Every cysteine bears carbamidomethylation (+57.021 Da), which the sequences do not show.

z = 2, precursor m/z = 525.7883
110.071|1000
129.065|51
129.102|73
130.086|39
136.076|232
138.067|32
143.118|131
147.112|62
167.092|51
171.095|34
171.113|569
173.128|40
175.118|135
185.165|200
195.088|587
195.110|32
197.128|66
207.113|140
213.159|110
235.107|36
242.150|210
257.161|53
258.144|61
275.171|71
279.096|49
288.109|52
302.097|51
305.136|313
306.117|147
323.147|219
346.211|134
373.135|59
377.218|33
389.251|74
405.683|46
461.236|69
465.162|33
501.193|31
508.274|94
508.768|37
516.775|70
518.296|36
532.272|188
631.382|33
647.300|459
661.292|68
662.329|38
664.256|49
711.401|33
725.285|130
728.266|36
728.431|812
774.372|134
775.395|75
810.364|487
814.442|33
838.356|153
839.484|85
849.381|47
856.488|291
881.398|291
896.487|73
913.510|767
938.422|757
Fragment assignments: [(175.118, "y1 +R"), (389.251, "y3 +LT"), (518.296, "y4 +E"), (631.382, "y5 +L"), (728.431, "y6 +P"), (856.488, "y7 +Q"), (913.510, "y8 +G"), (195.088, "b2 +HG"), (323.147, "b3 +Q"), (662.329, "b6 +PLE"), (711.401, "y6-NH3"), (896.487, "y8-NH3"), (305.136, "b3-H2O"), (306.117, "b3-NH3"), (258.144, "b5-H2O²⁺"), (167.092, "a2"), (110.071, "imm. H")]
Candidate: HGQPLELTR [0.99]
Matched intensity: 44%
Bonds covered: 7 of 8
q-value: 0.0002
From protein: ribonuclease H (RvY_17603-1, A0A1D1W6H0)
Residues: 417-425
Species: Ramazzottius varieornatus
Observed mass: 1049.562 Da
Residues the ladder does not order: L7-T8

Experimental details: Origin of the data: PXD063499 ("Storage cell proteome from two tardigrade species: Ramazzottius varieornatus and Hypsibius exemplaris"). Species listed for the study: Ramazzottius varieornatus and Hypsibius exemplaris. Sample details: material: storage cells; treatment: starved 48 h. The peptides come from proteins digested with trypsin. The peptide ions were fragmented by HCD; the mass spectrometer was Orbitrap Exploris 480.